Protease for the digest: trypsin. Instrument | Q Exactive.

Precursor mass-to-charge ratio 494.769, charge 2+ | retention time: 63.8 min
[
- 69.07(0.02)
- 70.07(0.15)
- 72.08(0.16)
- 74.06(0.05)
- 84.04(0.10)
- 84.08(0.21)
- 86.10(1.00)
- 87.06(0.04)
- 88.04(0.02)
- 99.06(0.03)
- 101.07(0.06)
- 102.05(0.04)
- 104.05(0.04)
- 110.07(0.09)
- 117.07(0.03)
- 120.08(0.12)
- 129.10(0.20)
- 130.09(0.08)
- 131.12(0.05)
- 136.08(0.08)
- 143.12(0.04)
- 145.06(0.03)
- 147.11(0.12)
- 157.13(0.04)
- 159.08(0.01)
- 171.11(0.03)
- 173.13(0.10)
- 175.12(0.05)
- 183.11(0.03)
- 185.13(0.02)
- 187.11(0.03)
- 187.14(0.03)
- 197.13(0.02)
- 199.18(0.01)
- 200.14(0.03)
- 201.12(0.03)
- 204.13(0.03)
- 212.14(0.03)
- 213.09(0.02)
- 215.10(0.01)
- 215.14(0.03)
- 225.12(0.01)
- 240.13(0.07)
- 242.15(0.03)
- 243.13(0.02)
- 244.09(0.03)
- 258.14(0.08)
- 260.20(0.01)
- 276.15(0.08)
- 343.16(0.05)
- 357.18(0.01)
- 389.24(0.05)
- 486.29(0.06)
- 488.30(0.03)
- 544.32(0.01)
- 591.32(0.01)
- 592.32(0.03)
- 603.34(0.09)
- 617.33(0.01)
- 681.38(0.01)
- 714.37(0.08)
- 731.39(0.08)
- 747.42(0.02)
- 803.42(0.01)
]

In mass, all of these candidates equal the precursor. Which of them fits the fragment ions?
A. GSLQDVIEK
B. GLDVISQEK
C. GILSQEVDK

Chosen: A (GSLQDVIEK).

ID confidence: firm
Ions assigned:
ion	m/z
imm. V	72.08
imm. E-18	84.04
imm. K-17	84.08
imm. L/I	86.10
imm. D	88.04
imm. Q	101.07
imm. E	102.05
a(2)	117.07
y(1)-18	129.10
y(1)-17	130.09
b(2)	145.06
y(1)	147.11
int. SL-28	173.13
int. SL-18	183.11
int. DV-28	187.11
int. SL	201.12
int. DV	215.10
int. IE-28	215.14
int. IE-18	225.12
b(3)-18	240.13
int. LQ	242.15
int. IE	243.13
int. QD	244.09
b(3)	258.14
y(2)	276.15
int. QDV	343.16
int. LQD	357.18
y(3)	389.24
y(4)	488.30
y(5)	603.34
y(6)-17	714.37
y(6)	731.39